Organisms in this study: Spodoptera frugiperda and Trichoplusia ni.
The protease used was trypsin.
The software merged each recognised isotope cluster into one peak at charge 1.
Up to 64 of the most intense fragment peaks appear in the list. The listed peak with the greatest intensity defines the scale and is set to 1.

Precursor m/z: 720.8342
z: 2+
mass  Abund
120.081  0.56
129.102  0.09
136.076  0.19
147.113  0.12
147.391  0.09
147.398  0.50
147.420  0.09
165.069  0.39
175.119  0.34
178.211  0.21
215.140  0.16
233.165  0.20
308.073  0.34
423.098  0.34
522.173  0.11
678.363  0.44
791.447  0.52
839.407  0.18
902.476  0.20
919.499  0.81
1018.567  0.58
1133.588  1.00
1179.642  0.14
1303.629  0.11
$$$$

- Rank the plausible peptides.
  M[Oxidation]C[Carbamidomethyl]DVQLNEFLR 99%

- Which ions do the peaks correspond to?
  y1	175.119
y5	678.363
y6	791.447
y7	919.499
y8	1018.567
y9	1133.588
b2	308.073
b3	423.098
b4	522.173
y7-NH3	902.476
immonium F	120.081

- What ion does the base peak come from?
  The signal at m/z 1133.588 is annotated y9: the last 9 residues (DVQLNEFLR), charge 1+.

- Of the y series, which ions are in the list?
  y1, y5, y6, y7, y8 and y9.

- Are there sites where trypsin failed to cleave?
  No missed sites.